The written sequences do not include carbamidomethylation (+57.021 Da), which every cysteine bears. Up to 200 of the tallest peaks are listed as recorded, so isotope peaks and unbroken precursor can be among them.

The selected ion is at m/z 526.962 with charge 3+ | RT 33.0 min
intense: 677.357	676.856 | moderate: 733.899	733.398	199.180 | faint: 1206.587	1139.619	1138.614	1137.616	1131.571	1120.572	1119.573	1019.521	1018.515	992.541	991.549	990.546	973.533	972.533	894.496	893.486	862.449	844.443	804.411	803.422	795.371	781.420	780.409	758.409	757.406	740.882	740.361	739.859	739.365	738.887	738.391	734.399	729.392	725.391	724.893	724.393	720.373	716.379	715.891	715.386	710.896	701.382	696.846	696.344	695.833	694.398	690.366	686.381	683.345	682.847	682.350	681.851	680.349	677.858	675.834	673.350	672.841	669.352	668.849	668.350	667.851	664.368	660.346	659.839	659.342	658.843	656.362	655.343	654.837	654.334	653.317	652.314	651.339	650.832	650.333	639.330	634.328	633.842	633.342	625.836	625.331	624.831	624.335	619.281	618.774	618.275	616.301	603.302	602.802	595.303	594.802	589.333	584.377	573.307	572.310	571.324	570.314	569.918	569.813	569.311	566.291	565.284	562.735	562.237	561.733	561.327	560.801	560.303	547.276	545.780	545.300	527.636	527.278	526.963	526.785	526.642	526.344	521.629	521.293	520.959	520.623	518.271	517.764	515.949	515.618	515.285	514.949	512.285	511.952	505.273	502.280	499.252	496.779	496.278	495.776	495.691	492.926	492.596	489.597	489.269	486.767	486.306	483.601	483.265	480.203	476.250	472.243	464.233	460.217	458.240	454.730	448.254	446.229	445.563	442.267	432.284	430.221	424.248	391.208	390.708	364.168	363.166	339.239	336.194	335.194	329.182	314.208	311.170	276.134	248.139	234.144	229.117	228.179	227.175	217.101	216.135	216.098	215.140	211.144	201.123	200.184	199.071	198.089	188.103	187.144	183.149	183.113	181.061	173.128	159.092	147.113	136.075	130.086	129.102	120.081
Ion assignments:
- 120.081: imm(F)
- 129.102: y1-H2O
- 130.086: y1-NH3
- 147.113: y1
- 173.128: int(LS-CO)
- 183.113: int(LS-H2O)
- 183.149: int(PL-CO)
- 188.103: int(SQ-CO)
- 198.089: int(SQ-H2O)
- 199.180: a2
- 200.184: a2 13C
- 201.123: int(LS)
- 211.144: int(PL)
- 216.098: int(SQ)
- 216.135: y2-H2O
- 217.101: int(SQ) 13C
- 227.175: b2
- 228.179: b2 13C
- 234.144: y2
- 248.139: int(QF-CO)
- 276.134: int(QF)
- 311.170: int(LSQ-H2O)
- 314.208: b3
- 329.182: int(LSQ)
- 335.194: y3
- 339.239: int(PLK)
- 363.166: int(SQF)
- 364.168: int(SQF) 13C
- 390.708: y7++
- 391.208: y7++ 13C
- 442.267: b4
- 460.217: int(SQFP)
- 464.233: y4
- 476.250: int(LSQF)
- 486.306: int(FPLK)
- 486.767: y9-H2O++
- 489.269: y13+++
- 495.776: y9++
- 496.278: y9++ 13C
- 496.779: y9++ 13C2
- 520.959: p-H2O+++
- 521.293: p-H2O+++ 13C
- 521.629: p-H2O+++ 13C2
- 526.963: p+++
- 547.276: y5-H2O
- 560.303: y10-H2O++
- 560.801: y10-H2O++ 13C
- 565.284: y5
- 566.291: y5 13C
- 569.311: y10++
- 569.813: y10++ 13C
- 570.314: y10++ 13C2
- 572.310: b5-NH3
- 589.333: b5
- 624.335: y11-H2O++
- 624.831: y11-NH3++
- 625.331: y11-NH3++ 13C
- 625.836: y11-NH3++ 13C2
- 633.342: y11++
- 633.842: y11++ 13C
- 652.314: y6
- 653.317: y6 13C
- 656.362: int(PLKSTE)
- 664.368: b12-H2O++
- 667.851: y12-H2O++
- 668.350: y12-H2O++ 13C
- 668.849: y12-H2O++ 13C2
- 669.352: y12-H2O++ 13C3
- 676.856: y12++
- 677.357: y12++ 13C
- 677.858: y12++ 13C2
- 686.381: b6
- 724.393: y13-H2O++
- 724.893: y13-H2O++ 13C
- 725.391: y13-H2O++ 13C2
- 733.398: y13++
- 733.899: y13++ 13C
- 734.399: y13++ 13C2
- 780.409: y7
- 893.486: y8
- 894.496: y8 13C
- 972.533: y9-H2O
- 973.533: y9-H2O 13C
- 990.546: y9
- 991.549: y9 13C
- 1137.616: y10
- 1138.614: y10 13C
- 1139.619: y10 13C2
Call: LLSQFPLKSTETSK [99%]
Monoisotopic mass: 1577.8665 Da; Bond coverage: 13 of 13; Order not fixed by the main ion series: none

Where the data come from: The method of fragmentation was HCD. Source: synthetic peptides.